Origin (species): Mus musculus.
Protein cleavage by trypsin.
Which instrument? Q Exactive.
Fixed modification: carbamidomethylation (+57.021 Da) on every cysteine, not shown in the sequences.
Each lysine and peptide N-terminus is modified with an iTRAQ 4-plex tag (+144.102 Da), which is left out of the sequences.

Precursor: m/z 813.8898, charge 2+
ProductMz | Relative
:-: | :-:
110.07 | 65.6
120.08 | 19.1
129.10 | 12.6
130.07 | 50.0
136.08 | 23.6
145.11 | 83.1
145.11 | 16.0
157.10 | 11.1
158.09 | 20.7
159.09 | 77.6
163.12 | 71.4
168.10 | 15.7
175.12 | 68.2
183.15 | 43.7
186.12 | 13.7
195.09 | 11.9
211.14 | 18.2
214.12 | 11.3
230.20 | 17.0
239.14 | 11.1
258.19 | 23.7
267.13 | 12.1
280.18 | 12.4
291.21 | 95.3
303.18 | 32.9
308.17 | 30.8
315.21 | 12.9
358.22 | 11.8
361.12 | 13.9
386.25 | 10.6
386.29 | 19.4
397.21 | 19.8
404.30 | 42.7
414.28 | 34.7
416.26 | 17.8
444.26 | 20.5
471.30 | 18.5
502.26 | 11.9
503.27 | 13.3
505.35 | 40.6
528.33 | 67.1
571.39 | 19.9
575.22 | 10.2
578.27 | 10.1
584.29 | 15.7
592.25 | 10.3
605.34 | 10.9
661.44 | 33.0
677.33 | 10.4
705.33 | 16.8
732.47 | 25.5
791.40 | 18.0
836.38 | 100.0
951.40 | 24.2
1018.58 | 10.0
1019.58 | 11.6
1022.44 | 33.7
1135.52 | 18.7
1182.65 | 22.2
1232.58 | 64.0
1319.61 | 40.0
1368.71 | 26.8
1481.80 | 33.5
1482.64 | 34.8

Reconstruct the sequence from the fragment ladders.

The precursor's neutral mass is 1625.765 Da, given m/z 813.8898 and charge 2+.

In the y series, reading runs from the C-terminus and begins at water plus a proton (19.018):
y1 175.12: +156.10 = R
y? 303.18: +128.06 = a gap (could be Q, or A + G, in either order)
y? 592.25: +289.07 = a gap (could be C(+57.02) + E, in either order)
y? 705.33: +113.08 = L/I
y? 836.38: +131.05 = M
y? 951.40: +115.02 = D
y? 1022.44: +71.04 = A
y? 1135.52: +113.08 = L/I
y? 1232.58: +97.06 = P
y? 1319.61: +87.03 = S
Subtract the last y ion from the whole peptide (MH+): 307.16 = Y with the terminal +144.10

b ladder, read from the N-terminal end, beginning with a proton (1.007):
b1 308.17: +307.16 = Y with the terminal +144.10
b? 605.34: +297.17 = residues left unassigned
b? 791.40: +186.06 = a gap (could be W, or A + D, or E + G, in either order)

Together the steps give YSPLADML[289.07][128.06]R, with each open stretch written as its mass. Any L could be I.

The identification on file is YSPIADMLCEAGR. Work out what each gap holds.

The gap of 289.07 is C[+57.0215]E, calculated 289.073.
The gap of 128.06 is AG, calculated 128.059.
Peptide mass: 1625.766 Da (calculated).

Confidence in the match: secure
Fragment annotation: [(136.08, "imm. Y"), (145.11, "intact tag"), (158.09, "y1-NH3"), (175.12, "y1"), (280.18, "a1"), (303.18, "y3"), (308.17, "b1"), (361.12, "internal CEA"), (397.21, "internal PIAD"), (575.22, "y5-NH3"), (592.25, "y5"), (605.34, "b4"), (705.33, "y6"), (791.40, "b6"), (836.38, "y7"), (951.40, "y8"), (1022.44, "y9"), (1135.52, "y10"), (1232.58, "y11"), (1319.61, "y12")]